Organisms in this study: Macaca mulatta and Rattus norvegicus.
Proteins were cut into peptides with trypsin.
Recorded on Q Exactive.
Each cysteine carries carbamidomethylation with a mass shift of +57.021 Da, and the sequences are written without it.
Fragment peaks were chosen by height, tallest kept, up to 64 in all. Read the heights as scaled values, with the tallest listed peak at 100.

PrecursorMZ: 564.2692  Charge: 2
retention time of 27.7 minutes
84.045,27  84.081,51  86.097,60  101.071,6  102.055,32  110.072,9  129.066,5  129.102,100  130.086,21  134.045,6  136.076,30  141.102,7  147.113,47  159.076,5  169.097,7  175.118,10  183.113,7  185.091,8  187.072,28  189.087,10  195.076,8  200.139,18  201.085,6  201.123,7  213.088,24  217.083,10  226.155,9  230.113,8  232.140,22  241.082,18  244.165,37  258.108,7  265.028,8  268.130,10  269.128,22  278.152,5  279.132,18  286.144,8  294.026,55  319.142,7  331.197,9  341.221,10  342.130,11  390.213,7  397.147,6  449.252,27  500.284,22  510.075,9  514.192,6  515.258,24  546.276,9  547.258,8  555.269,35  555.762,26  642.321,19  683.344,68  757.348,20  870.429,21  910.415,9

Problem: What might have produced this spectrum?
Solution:
#1 QELDSSHSPK - 0.99

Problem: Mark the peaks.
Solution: {"imm. E-H2O": 84.045, "imm. K-NH3": 84.081, "imm. L/I": 86.097, "a1": 101.071, "imm. E": 102.055, "imm. H": 110.072, "y1-H2O": 129.102, "y1-NH3": 130.086, "y1": 147.113, "y2-H2O": 226.155, "a2": 230.113, "b2-NH3": 241.082, "y2": 244.165, "b2": 258.108, "y3": 331.197, "prec-H2O++": 555.269, "prec-NH3++": 555.762, "y6": 642.321, "y7": 757.348, "y8": 870.429}